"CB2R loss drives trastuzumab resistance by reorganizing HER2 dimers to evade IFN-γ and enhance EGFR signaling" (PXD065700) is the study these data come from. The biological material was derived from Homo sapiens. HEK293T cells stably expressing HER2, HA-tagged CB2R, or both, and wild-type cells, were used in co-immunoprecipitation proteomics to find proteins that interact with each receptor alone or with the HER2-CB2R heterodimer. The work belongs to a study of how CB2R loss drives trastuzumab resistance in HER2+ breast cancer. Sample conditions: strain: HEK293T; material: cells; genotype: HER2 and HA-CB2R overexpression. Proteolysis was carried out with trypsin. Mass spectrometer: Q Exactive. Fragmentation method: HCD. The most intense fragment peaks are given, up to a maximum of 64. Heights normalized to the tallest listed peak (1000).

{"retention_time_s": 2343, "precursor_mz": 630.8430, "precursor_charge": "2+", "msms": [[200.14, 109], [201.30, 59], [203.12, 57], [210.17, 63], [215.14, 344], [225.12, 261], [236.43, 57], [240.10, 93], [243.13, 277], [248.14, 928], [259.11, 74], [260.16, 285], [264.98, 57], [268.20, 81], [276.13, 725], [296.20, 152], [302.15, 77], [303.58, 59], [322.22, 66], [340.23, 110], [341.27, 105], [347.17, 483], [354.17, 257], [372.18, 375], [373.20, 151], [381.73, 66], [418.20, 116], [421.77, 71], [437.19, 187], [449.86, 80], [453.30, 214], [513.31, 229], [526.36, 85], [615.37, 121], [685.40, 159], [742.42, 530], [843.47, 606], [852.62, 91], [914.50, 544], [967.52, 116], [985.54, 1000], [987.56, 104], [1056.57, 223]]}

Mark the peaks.
y5 (513.31) | y7 +AT (685.40) | y8 +G (742.42) | y9 +T (843.47) | y10 +A (914.50) | y11 +A (985.54) | y12 +A (1056.57) | b2 +(cam)-FA (276.13) | b3 +A (347.17) | b4 +A (418.20) | y11-18 (967.52) | a2 (248.14)

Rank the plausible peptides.
(cam)-FAAATGATPIAGR
Reliability: 85%
Close rivals: none in contention

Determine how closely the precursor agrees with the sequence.
Computed m/z 630.8384, giving +7.3 ppm error.

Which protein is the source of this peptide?
Small ribosomal subunit protein uS2B (RPSA2, A0A8I5KQE6), residues 90 to 102; it is shared, with other genes numbering 1.